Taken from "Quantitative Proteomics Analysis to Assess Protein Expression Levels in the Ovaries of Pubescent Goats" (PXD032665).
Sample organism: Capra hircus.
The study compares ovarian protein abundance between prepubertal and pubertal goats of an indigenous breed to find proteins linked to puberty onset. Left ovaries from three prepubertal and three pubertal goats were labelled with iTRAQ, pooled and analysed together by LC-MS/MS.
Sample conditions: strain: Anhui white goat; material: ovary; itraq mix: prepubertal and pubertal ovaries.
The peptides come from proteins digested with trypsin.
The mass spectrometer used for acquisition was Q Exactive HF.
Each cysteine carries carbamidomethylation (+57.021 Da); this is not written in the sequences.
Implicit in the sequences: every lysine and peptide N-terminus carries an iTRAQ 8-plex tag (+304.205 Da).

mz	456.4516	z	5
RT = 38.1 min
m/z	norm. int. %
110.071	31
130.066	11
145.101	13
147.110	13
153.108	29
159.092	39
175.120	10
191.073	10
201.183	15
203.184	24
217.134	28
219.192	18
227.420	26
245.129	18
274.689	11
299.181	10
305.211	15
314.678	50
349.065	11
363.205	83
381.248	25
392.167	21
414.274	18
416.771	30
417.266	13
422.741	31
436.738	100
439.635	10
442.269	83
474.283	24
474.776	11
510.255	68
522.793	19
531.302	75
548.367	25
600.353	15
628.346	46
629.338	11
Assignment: HWPFM(ox)VVNDAGRPK
Certainty: very high, 99%
PTMs: oxidation on M5 | Molecular formula: C90[13C]14H160N28[15N]2O25S | Calculated monoisotopic mass: 2277.2302 Da | Precursor error: -3.8 ppm | Cleavages seen: 10 of 13 | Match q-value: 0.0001 | Order taken from the database: G11-R12, P13-K14
Matched peaks: b4++ (436.738), b1 (442.269), b3++ (363.205), y7++ (531.302), b5++ (510.255), b2++ (314.678), b2 (628.346), Imm-W (159.092), Imm-H (110.071), y5++ (416.771), int(PF-CO) (217.134), y4++ (381.248), y2 (548.367), y6++ (474.283), y7-NH3++ (522.793), a1 (414.274), int(PF) (245.129), intact tag (305.211), a2 (600.353), y2++ (274.689)